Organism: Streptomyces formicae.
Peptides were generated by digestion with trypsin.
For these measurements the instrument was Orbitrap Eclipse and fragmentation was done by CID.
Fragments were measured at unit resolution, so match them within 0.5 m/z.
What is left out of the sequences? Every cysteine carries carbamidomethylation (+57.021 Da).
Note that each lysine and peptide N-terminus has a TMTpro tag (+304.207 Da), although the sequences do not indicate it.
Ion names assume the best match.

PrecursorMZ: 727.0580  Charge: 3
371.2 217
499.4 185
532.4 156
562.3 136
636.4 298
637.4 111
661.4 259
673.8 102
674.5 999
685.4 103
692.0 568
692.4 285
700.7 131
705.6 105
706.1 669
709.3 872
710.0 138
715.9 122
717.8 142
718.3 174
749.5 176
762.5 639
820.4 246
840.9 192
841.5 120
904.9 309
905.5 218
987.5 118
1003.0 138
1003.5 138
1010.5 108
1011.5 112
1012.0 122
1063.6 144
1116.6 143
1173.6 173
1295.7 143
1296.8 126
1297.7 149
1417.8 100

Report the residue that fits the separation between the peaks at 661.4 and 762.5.
Here the gap is 101.1, a match for threonine (T) with its residue mass of 101.0.

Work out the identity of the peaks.
  371.2 y(3)
  499.4 y(4)
  636.4 y(5)
  749.5 y(6)
  820.4 y(7)
  1063.6 y(9)
  532.4 y(9)^2+
  1417.8 y(13)
  709.3 y(13)^2+
  562.3 b(2)
  661.4 b(3)
  762.5 b(4)
  987.5 b(7)
  1116.6 b(8)
  1173.6 b(9)
  715.9 b(11)^2+
  840.9 b(13)^2+
  904.9 b(14)^2+
  1003.0 b(16)^2+
  637.4 y(5) M+1

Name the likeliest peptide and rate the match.
* QEVTPGAEGWALHQPVR | very high, 99%

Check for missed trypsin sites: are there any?
Count: 0.